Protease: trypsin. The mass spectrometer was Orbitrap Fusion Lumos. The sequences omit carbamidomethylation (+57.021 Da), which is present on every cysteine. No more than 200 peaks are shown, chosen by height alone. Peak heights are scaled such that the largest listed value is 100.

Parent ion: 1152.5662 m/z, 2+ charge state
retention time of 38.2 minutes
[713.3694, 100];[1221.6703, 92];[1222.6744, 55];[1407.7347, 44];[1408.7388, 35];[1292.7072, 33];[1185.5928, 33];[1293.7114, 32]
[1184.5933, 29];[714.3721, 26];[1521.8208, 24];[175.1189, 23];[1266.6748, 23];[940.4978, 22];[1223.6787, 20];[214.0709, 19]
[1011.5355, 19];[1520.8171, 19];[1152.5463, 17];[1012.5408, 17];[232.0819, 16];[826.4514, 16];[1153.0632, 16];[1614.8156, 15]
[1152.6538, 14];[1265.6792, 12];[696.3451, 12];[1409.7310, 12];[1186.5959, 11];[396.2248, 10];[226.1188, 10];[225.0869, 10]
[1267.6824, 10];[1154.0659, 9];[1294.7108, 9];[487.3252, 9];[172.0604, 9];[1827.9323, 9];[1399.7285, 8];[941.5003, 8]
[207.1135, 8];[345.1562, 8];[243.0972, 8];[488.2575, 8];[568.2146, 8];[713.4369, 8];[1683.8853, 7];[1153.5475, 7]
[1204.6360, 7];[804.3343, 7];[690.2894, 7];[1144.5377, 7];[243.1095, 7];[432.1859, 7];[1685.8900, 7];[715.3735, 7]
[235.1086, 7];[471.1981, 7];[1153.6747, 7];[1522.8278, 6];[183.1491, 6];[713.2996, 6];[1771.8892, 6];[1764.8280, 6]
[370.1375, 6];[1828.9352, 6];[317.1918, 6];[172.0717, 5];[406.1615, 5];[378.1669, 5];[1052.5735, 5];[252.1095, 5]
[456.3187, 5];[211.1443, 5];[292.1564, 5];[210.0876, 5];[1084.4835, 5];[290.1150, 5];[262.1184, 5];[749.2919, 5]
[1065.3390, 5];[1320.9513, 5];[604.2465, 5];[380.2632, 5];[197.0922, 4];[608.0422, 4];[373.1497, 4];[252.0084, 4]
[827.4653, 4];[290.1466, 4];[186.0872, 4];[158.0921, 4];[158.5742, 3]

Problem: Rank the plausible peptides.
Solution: SFNGAGSYIDAPIANIPQGNAAR
Chance of being right: 90%

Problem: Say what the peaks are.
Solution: 158.0921 (y1-NH3) | 172.0717 (int NG) | 175.1189 (y1) | 183.1491 (int PI-CO) | 186.0872 (int AN) | 207.1135 (a2) | 211.1443 (int PI) | 226.1188 (int PQ) | 235.1086 (b2) | 243.1095 (int NGA) | 262.1184 (int FN) | 317.1918 (y3) | 396.2248 (int PIAN) | 488.2575 (y5) | 696.3451 (y7-NH3) | 713.3694 (y7) | 714.3721 (y7 13C) | 715.3735 (y7 13C2) | 826.4514 (y8) | 940.4978 (y9) | 941.5003 (y9 13C) | 1011.5355 (y10) | 1012.5408 (y10 13C) | 1204.6360 (y12-NH3) | 1221.6703 (y12) | 1222.6744 (y12 13C) | 1223.6787 (y12 13C2) | 1292.7072 (y13) | 1293.7114 (y13 13C) | 1294.7108 (y13 13C2) | 1407.7347 (y14) | 1408.7388 (y14 13C) | 1409.7310 (y14 13C2) | 1520.8171 (y15) | 1521.8208 (y15 13C) | 1522.8278 (y15 13C2) | 1683.8853 (y16) | 1827.9323 (y18) | 1828.9352 (y18 13C)

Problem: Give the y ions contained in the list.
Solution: y1, y3, y5, y7, y8, y9, y10, y12, y13, y14, y15, y16 and y18.